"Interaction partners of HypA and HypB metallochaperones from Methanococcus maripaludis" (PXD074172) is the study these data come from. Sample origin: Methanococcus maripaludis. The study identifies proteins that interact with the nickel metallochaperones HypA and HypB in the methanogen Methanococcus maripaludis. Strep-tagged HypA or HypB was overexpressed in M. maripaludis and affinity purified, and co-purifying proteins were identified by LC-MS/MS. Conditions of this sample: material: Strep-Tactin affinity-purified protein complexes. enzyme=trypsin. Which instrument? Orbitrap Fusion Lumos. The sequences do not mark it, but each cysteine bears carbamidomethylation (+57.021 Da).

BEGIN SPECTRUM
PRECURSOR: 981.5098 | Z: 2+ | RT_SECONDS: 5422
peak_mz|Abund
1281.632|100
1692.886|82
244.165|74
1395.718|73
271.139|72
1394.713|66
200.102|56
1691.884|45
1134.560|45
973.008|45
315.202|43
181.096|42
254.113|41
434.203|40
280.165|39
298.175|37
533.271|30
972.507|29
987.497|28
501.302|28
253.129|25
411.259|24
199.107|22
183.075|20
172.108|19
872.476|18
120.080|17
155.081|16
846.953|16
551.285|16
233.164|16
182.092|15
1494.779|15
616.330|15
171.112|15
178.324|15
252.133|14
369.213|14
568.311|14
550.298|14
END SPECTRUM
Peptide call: QAAPTVIFFDEIDSIAPK (near certain, 99%)
Modified residues: none | Chemical formula: C91H140N20O28 | Calculated mass: 1961.0146 Da | Intensity explained: 82% | Bond coverage: 9 of 17 | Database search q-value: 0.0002 | Protein's organism: Methanococcus maripaludis | Measured neutral mass: 1961.005 Da
Fragment assignments: 244.165 is y2 | 315.202 is y3 | 872.476 is y8 | 987.497 is y9 | 1134.560 is y10 | 1281.632 is y11 | 1394.713 is y12 | 1691.884 is y15 | 200.102 is b2 | 271.139 is b3 | 568.311 is b6 | 298.175 is y3-NH3 | 411.259 is y4-NH3 | 182.092 is b2-H2O | 183.075 is b2-NH3 | 253.129 is b3-H2O | 254.113 is b3-NH3 | 550.298 is b6-H2O | 551.285 is b6-NH3 | 172.108 is a2 | 972.507 is precursor-H2O²⁺ | 171.112 is int. PT-CO | 181.096 is int. PT-H2O | 199.107 is int. PT | 369.213 is int. APTV | 120.080 is F immonium | 973.008 is precursor-H2O²⁺ M+1 | 1395.718 is y12 M+1 | 1692.886 is y15 M+1